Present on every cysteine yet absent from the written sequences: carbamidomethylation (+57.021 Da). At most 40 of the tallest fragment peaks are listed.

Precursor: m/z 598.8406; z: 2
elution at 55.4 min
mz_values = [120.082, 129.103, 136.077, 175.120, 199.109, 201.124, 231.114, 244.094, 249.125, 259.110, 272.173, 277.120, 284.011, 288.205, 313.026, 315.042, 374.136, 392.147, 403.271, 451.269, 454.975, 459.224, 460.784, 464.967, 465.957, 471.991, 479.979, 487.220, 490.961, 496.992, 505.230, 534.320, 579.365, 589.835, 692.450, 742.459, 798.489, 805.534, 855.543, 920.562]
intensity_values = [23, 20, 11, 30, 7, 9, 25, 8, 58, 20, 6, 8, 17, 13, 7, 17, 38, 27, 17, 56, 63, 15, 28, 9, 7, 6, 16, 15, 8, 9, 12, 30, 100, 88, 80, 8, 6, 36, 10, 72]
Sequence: EFDLLKYIR
Match probability: 99%
Mods: none | Calculated monoisotopic mass: 1195.6601 Da | Protein match: Flavin-containing monooxygenase 5 (FMO5, P49326) | Residues: 98-106 | Species: Homo sapiens
Ions assigned:
  579.37 y4
  589.84 prec-18^2+
  692.45 y5
  920.56 y7
  249.13 a2
  451.27 y3
  374.14 b3-18
  805.53 y6
  175.12 y1
  534.32 y8^2+
  460.78 y7^2+
  392.15 b3
  120.08 Imm-F
  259.11 b2-18
  403.27 y6^2+
  487.22 b4-18
  288.21 y2
  505.23 b4
  136.08 Imm-Y
  277.12 b2

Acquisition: The sample under study is from Homo sapiens. The digest was prepared with trypsin. Precursor fragmentation: HCD.